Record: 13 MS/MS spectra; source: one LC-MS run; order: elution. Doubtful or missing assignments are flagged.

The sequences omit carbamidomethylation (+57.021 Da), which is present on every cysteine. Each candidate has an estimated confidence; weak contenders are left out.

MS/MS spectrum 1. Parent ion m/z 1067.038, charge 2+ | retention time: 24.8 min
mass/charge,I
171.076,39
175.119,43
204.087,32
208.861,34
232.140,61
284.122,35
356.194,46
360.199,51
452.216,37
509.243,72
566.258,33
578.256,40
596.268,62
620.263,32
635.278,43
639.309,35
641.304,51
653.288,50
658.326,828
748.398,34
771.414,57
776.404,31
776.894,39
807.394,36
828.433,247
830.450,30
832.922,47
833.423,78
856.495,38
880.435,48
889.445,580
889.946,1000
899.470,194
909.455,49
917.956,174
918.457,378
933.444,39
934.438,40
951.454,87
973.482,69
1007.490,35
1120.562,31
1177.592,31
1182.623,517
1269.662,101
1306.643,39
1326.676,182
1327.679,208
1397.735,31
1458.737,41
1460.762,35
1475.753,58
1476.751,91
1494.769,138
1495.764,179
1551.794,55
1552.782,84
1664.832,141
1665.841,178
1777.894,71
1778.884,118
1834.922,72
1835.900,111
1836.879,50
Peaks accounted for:
y1 +R: 175.119
y2 +G: 232.140
y3 +Q: 360.199
y6 +P(+15.99)GQ: 658.326
y7 +L: 771.414
y8 +G: 828.433
y9 +A: 899.470
y12 +P(+15.99)GL: 1182.623
y13 +S: 1269.662
y14 +G: 1326.676
y16 +PA: 1494.769
y17 +G: 1551.794
y17++: 776.404
y18 +P(+15.99): 1664.832
y18++: 832.922
y19 +P(+15.99): 1777.894
y19++: 889.445
y20 +G: 1834.922
y20++: 917.956
b4: 356.194
b7 +P(+15.99)P(+15.99)G: 639.309
b9 +PA: 807.394
b11 +GS: 951.454
b17: 1475.753
y6-NH3: 641.304
y16-H2O: 1476.751
y19-H2O++: 880.435
y20-NH3++: 909.455
y21-NH3++: 973.482
b5-NH3: 452.216
b11-H2O: 933.444
b11-NH3: 934.438
b17-NH3: 1458.737
int GP(+15.99): 171.076
int GP(+15.99)P(+15.99): 284.122
y18++ isotope: 833.423
y19++ isotope: 889.946
y20++ isotope: 918.457
y14 isotope: 1327.679
y16 isotope: 1495.764
y18 isotope: 1665.841
y19 isotope: 1778.884
Best match: GLQGP(+15.99)P(+15.99)GPAGSP(+15.99)GLAGLP(+15.99)GQQGR, 75%

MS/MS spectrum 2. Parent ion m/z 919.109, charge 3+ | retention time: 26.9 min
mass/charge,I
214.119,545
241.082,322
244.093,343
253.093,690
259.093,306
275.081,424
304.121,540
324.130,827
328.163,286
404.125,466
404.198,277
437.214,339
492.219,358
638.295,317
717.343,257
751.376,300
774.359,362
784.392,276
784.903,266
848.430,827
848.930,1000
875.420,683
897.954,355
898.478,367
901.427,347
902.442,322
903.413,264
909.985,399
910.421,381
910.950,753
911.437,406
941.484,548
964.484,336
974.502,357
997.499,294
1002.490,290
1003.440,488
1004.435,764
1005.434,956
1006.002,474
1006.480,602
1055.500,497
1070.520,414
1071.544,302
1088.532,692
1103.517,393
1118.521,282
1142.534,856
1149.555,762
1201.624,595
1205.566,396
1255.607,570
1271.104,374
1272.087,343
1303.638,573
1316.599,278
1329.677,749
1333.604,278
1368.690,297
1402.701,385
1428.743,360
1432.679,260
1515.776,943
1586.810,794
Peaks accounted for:
y9: 1055.500
y10 +S: 1142.534
y11 +I: 1255.607
y12 +I: 1368.690
y14++ +AQ: 784.392
y16++ +GA: 848.430
y17++ +V: 897.954
y18++ +S: 941.484
y19++ +E: 1006.002
y20++ +E: 1070.520
y22++ +GT: 1149.555
y24++ +NE: 1271.104
b2 +NV: 214.119
b3 +N: 328.163
y8-NH3: 901.427
y19-NH3++: 997.499
y23-NH3++: 1205.566
b18-NH3++: 910.421
y16++ isotope: 848.930
Best match: NVNEGTEESVGAAQIISHPQYNSPGR via the M+1 peak, 99%
Share of listed intensity explained: 32%

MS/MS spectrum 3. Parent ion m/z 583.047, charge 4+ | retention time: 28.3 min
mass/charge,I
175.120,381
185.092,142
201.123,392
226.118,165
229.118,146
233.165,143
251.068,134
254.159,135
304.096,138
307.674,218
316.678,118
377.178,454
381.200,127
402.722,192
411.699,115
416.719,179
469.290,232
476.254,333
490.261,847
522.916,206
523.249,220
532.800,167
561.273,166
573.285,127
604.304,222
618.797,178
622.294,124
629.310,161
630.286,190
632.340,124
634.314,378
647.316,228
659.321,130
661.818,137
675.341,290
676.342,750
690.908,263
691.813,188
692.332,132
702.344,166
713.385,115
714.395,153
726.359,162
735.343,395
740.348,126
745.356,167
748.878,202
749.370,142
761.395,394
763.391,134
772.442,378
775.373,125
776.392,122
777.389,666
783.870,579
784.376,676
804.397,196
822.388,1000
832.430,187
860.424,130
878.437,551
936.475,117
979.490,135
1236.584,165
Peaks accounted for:
y1 +R: 175.120
y3 +SD: 377.178
y4 +I: 490.261
y5 +W: 676.342
y6 +T: 777.389
y7 +T: 878.437
y9++ +DK: 561.273
y10 +D: 1236.584
y10++: 618.797
y11++ +I: 675.341
y12++ +F: 748.878
y13++ +A: 784.376
y17+++: 692.332
b2 +RP: 254.159
b4 +SK: 469.290
b5 +Y: 632.340
b5++: 316.678
b6 +E: 761.395
b6++: 381.200
b7 +A: 832.430
b7++: 416.719
b8 +F: 979.490
b10++ +ID: 604.304
b11++ +D: 661.818
b13++ +KT: 776.392
y5-NH3: 659.321
y7-H2O: 860.424
y12-NH3++: 740.348
y13-H2O++: 775.373
b5-H2O++: 307.674
int PS: 185.092
int IS: 201.123
int ID: 229.118
Best match: RPSKYEAFIDDKTTWISDR via the M+1 peak, 99%
Share of listed intensity explained: 56%

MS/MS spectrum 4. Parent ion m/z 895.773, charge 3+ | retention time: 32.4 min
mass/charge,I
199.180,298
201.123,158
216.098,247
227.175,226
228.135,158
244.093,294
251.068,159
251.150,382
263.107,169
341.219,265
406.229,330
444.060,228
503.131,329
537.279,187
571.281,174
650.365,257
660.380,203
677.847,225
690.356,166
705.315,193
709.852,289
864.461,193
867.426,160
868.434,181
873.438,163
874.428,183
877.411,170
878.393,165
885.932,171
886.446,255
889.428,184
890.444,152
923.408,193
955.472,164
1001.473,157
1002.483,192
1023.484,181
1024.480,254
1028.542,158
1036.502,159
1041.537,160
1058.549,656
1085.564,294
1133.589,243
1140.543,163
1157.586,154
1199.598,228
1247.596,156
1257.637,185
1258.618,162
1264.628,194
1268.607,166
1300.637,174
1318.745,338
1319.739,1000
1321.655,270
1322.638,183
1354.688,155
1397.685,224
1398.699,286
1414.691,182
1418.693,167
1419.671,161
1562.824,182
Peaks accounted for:
y11: 1418.693
y11++: 709.852
b2 +LH: 251.150
b8: 864.461
y10-CH4SO: 1257.637
y11-CH4SO: 1354.688
y11-CH4SO++: 677.847
b6-H2O: 690.356
Best match: LHENTIGVVTN(+0.98)SPPYDFHM(+15.99)LNLR via the M+1 peak, 45%; alternatively LHENTIGVVTNSPPYDFHM(+15.99)LNLR via the M+2 peak, 10%
The extra dalton could be deamidation or an isotope peak.

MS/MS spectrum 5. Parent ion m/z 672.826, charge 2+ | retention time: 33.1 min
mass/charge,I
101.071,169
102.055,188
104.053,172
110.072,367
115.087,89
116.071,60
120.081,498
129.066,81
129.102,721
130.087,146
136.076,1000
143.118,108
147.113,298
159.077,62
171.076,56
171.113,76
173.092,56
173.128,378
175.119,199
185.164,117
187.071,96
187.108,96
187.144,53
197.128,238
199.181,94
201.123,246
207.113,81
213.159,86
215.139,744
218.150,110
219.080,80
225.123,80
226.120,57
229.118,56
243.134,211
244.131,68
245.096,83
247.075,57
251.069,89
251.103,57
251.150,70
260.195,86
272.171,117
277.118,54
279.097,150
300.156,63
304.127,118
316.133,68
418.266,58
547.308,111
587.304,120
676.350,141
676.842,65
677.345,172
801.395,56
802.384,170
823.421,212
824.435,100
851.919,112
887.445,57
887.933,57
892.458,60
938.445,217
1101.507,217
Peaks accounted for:
y1 +K: 147.113
y2 +A: 218.150
y4 +SL: 418.266
y5 +E: 547.308
y6 +E: 676.350
y7 +F: 823.421
y8 +D: 938.445
y9 +Y: 1101.507
b2 +EI: 243.134
y1-H2O: 129.102
y1-NH3: 130.087
y2-NH3: 201.123
b2-H2O: 225.123
a1: 102.055
a2: 215.139
int YD-CO: 251.103
int FE: 277.118
int YD: 279.097
F immonium: 120.081
Y immonium: 136.076
Best match: EIYDFEESLAK via the M+1 peak, 99%
Share of listed intensity explained: 54%

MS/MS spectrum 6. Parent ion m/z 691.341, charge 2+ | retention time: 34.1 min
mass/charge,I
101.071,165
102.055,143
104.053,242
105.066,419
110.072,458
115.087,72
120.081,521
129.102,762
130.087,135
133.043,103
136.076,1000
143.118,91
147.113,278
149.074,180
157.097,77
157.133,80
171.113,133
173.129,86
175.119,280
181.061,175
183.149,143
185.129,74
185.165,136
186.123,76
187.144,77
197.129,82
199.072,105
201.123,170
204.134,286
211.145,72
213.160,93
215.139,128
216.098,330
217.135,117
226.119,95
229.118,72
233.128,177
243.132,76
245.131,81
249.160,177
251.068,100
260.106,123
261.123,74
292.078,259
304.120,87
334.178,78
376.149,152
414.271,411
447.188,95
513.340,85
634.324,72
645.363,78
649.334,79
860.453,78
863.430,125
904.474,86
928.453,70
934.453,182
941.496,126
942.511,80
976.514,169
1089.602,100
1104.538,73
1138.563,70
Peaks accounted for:
y1 +K: 147.113
y6: 649.334
y8 +DV: 863.430
y9 +L: 976.514
y10 +I: 1089.602
b2 +MC: 292.078
y1-H2O: 129.102
y1-NH3: 130.087
M immonium: 104.053
C(cam) immonium: 133.043
Best match: MCILDVCATAVK via the M+1 peak, 85%
Share of listed intensity explained: 21%

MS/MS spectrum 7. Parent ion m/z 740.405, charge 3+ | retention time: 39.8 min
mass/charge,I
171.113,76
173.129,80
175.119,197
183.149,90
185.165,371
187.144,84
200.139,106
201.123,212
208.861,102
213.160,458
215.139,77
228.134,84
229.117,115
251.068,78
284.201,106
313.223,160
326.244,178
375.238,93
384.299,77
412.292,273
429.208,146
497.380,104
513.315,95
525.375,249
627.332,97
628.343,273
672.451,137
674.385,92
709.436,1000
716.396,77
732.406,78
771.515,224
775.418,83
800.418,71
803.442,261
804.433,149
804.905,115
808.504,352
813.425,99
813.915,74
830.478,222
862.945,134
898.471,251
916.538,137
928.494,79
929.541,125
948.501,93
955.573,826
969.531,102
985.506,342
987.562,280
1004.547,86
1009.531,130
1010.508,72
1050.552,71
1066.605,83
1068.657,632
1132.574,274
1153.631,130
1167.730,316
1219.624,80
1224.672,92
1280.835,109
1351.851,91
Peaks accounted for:
y6: 716.396
y7 +S: 803.442
y8 +L: 916.538
y9 +A: 987.562
y13++: 674.385
b8: 800.418
b10 +AG: 928.494
b11 +G: 985.506
b12 +F: 1132.574
y5-NH3: 628.343
Best match: RLTIDGGSAGGFVALSALTFHK via the M+1 peak, 90%
Share of listed intensity explained: 16%

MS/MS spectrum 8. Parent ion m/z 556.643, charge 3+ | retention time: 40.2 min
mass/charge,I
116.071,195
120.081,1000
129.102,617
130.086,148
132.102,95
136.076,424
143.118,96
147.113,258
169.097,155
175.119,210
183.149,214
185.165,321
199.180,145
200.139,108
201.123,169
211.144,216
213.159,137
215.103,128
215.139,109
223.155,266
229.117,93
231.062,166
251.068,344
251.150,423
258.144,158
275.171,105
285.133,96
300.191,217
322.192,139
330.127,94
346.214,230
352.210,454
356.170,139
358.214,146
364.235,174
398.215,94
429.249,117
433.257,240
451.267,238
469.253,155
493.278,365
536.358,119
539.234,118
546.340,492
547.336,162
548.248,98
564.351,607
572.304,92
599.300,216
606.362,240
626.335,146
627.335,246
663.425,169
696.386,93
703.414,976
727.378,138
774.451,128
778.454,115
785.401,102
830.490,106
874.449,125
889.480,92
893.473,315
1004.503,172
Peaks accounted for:
y1 +K: 147.113
y2 +Q: 275.171
y4 +FA: 493.278
y5 +L: 606.362
y6 +P: 703.414
y6++: 352.210
y7 +A: 774.451
y8 +D: 889.480
y9 +D: 1004.503
b2 +HI: 251.150
b3 +L: 364.235
b4 +S: 451.267
b5 +L: 564.351
b6 +V: 663.425
b8 +DD: 893.473
y1-H2O: 129.102
y1-NH3: 130.086
y2-NH3: 258.144
b4-H2O: 433.257
b5-H2O: 546.340
a2: 223.155
a5: 536.358
int AP: 169.097
int PL-CO: 183.149
int LV-CO: 185.165
int LS: 201.123
int PL: 211.144
int LV: 213.159
int VD: 215.103
int DD: 231.062
int SLV: 300.191
int VDD: 330.127
int PLF: 358.214
int APLF: 429.249
F immonium: 120.081
Best match: HILSLVDDAPLFAQK via the M+1 peak, 99%
Share of listed intensity explained: 69%

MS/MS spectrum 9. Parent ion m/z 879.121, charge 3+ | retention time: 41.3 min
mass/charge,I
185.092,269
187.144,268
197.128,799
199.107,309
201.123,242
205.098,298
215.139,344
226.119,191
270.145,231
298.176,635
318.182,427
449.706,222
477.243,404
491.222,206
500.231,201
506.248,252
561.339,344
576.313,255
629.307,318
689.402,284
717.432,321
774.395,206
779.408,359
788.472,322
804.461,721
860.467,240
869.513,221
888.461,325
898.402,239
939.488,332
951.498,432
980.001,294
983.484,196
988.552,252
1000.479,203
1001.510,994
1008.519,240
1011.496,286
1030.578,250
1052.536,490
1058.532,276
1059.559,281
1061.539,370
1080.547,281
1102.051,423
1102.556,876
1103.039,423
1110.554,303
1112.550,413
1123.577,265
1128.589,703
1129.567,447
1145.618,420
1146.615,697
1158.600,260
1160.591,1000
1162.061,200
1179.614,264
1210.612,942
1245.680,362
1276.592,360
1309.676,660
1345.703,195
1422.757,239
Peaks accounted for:
y8: 888.461
y12: 1345.703
y18++: 1001.510
y19++ +N: 1058.532
y20++ +S: 1102.051
y21++ +L: 1158.600
b2 +GF: 205.098
b3 +L: 318.182
b20++: 1080.547
y20++ isotope: 1102.556
Best match: GFLLSNPSTEEIDKTLSQAQEVAR via the M+2 peak, 90%
Share of listed intensity explained: 18%

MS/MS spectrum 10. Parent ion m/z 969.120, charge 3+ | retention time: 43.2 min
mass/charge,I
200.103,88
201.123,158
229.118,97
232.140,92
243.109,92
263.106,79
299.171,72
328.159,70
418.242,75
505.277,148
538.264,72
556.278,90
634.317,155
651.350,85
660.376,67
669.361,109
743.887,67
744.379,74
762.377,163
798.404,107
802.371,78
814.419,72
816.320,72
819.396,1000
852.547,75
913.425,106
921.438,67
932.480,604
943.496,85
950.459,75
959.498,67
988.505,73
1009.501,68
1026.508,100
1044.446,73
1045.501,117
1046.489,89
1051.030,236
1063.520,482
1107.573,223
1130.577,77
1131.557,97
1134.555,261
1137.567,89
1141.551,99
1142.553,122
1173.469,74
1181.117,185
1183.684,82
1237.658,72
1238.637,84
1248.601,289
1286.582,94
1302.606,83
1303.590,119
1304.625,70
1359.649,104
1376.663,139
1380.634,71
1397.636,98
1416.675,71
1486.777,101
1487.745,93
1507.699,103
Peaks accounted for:
y4: 418.242
y5 +S: 505.277
y6 +E: 634.317
y7 +Q: 762.377
y8 +G: 819.396
y9 +L: 932.480
y10 +M: 1063.520
y11 +A: 1134.555
y12 +N: 1248.601
y13 +Q: 1376.663
y14 +M: 1507.699
b2 +EV: 229.118
b5 +AQQ: 556.278
b6 +L: 669.361
b7 +E: 798.404
b8 +D: 913.425
b9 +L: 1026.508
b12 +NQE: 1397.636
y8-NH3: 802.371
y10-H2O: 1045.501
y10-NH3: 1046.489
y13-NH3: 1359.649
b5-H2O: 538.264
b6-H2O: 651.350
b9-NH3: 1009.501
b12-NH3: 1380.634
a2: 201.123
int AQ: 200.103
int NQ: 243.109
int VAQ: 299.171
int AQQ: 328.159
Best match: EVAQQLEDLNQEMQNAMLGQESSGVR via the M+1 peak, 70%; alternatively EVAQQLEDLN(+0.98)QEMQNAMLGQESSGVR, 25%
The extra dalton could be deamidation or an isotope peak.

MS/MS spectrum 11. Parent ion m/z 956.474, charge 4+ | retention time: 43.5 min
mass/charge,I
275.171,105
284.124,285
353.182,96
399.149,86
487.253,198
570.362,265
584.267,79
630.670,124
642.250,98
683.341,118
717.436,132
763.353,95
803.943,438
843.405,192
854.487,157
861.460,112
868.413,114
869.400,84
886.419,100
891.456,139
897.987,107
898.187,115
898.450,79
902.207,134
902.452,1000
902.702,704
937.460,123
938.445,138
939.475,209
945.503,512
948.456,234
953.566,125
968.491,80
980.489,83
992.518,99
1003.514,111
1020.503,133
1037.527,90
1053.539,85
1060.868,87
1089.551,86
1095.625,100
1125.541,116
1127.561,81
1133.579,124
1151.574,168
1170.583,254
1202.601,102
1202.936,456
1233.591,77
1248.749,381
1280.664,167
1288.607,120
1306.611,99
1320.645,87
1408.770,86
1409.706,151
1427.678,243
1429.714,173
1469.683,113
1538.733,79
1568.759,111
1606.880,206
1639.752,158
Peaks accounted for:
y5: 570.362
y6 +F: 717.436
y7 +H: 854.487
y8 +V: 953.566
y11 +PVV: 1248.749
y12 +C: 1408.770
y14 +PT: 1606.880
y14++: 803.943
y15++ +D: 861.460
y17++ +PA: 945.503
y17+++: 630.670
y19++ +TD: 1053.539
b8: 886.419
b11 +KEY: 1306.611
b12 +Y: 1469.683
b13 +V: 1568.759
b3-H2O: 353.182
b8-H2O: 868.413
b10-H2O: 1125.541
b11-H2O: 1288.607
int DPA: 284.124
int DPAD: 399.149
Best match: EQLETDGIKEYYVFTDPADPTCPVVVHFPLVNK via the M+2 peak, 90%
Share of listed intensity explained: 35%

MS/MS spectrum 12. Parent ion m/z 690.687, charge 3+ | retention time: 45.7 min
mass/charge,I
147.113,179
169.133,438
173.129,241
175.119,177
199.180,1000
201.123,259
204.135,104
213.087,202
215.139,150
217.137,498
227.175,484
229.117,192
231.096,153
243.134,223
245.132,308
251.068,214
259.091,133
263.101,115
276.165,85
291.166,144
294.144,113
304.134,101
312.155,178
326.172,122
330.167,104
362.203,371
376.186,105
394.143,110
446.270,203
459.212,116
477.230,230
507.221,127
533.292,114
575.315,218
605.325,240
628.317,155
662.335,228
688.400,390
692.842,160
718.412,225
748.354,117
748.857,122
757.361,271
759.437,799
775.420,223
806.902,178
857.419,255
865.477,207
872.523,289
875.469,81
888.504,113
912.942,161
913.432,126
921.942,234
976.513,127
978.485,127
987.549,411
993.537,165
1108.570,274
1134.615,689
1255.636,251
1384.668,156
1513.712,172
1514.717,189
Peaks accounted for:
y1 +K: 147.113
y3 +GS: 291.166
y4 +A: 362.203
y5 +D: 477.230
y6 +K: 605.325
y7 +L: 718.412
y8 +F: 865.477
y9 +Q: 993.537
y10 +D: 1108.570
y11 +F: 1255.636
y11++: 628.317
y12 +E: 1384.668
y12++: 692.842
y13 +E: 1513.712
y13++: 757.361
y14++ +V: 806.902
y15++ +T: 857.419
y16++ +E: 921.942
y17++ +L: 978.485
b2 +IL: 227.175
y9-NH3: 976.513
y13-H2O++: 748.354
y13-NH3++: 748.857
y16-H2O++: 912.942
y16-NH3++: 913.432
a2: 199.180
int TV-CO: 173.129
int TV: 201.123
int ET-H2O: 213.087
int LE-CO: 215.139
int VE: 229.117
int ET: 231.096
int LE: 243.134
int EE: 259.091
int FD: 263.101
int ETV-H2O: 312.155
int ETV: 330.167
int ETVE: 459.212
y13 isotope: 1514.717
Best match: ILETVEEFDQFLKDAGSK via the M+1 peak, 99%
Share of listed intensity explained: 57%

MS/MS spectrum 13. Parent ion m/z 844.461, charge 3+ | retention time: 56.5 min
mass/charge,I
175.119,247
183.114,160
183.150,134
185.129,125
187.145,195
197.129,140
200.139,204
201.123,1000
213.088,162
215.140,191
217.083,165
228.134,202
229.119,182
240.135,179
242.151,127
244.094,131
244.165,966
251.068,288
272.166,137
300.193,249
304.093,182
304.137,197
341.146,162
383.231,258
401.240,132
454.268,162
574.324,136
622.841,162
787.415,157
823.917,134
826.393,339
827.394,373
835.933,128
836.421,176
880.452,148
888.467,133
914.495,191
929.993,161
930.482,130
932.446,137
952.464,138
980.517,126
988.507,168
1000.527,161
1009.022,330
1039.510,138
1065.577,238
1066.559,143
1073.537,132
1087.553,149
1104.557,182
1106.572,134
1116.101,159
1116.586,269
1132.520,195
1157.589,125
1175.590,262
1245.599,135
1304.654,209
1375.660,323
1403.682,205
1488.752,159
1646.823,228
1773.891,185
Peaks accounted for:
y2 +PK: 244.165
y5 +SKD: 574.324
y8 +NSI: 888.467
y10 +SE: 1104.557
y11 +A: 1175.590
y12 +E: 1304.654
y13 +A: 1375.660
y14 +L: 1488.752
y16 +SA: 1646.823
y16++: 823.917
y17++ +I: 880.452
y18++ +V: 929.993
y19++ +T: 980.517
y20++ +G: 1009.022
y21++ +L: 1065.577
y22++ +T: 1116.101
b2 +SL: 201.123
b3 +V: 300.193
b4 +T: 401.240
y11-H2O: 1157.589
y20-NH3++: 1000.527
b2-H2O: 183.114
b4-H2O: 383.231
int AL: 185.129
int TL-CO: 187.145
int TL-H2O: 197.129
int DP: 213.088
int TL: 215.140
int SE: 217.083
int EN: 244.094
Best match: SLVTLGTVISALAEASENSISKDPK via the M+1 peak, 99%
Share of listed intensity explained: 53%

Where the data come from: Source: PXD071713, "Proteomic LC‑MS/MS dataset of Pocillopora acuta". The biological source of the sample is Pocillopora acuta. Conditions of this sample: material: whole larvae (pool of 10); time: planula larva. Proteolysis: trypsin. The measurements used Q Exactive HF as the mass spectrometer and HCD for fragmentation.